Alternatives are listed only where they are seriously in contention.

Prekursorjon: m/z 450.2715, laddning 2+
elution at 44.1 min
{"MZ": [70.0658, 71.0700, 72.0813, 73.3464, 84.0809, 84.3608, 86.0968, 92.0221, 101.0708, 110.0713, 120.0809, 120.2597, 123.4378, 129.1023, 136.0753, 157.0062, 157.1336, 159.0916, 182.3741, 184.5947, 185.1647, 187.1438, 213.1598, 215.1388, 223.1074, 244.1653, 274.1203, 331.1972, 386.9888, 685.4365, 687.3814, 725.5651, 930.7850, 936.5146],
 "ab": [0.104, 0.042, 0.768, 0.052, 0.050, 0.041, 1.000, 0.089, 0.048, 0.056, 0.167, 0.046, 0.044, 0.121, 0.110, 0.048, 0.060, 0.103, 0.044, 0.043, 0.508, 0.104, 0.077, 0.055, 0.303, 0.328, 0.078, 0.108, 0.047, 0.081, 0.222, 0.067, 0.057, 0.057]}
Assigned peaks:
m/z 244.1653: y2
m/z 331.1972: y3
m/z 687.3814: y6
m/z 213.1598: b2
m/z 129.1023: y1-H2O
m/z 185.1647: a2
m/z 274.1203: WS internal
m/z 70.0658: imm. P
m/z 72.0813: imm. V
m/z 84.0809: imm. K-NH3
m/z 86.0968: imm. L/I
m/z 159.0916: imm. W
Interpretation: VLGIWSPK
Match probability: 90%
Error: +0.9 ppm | Share of listed intensity explained: 68% | Bond coverage: 3 of 7 | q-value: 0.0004 | Protein's organism: Diaphorina citri | Neutral mass: 898.528 Da | Order taken from the database: V1-L2, G3-W5, P7-K8

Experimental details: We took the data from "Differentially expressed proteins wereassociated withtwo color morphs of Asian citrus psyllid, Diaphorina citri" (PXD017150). The sample was sourced from Diaphorina citri. The study compares protein profiles of blue and non-blue (gray and yellow) color morphs of the Asian citrus psyllid, which differ in flight capacity and in how efficiently they transmit the Huanglongbing-associated bacterium. It also asks how infection with that bacterium changes the abundance of immunity-related proteins in each morph. Proteolytic enzyme: trypsin. Acquisition instrument: Q Exactive.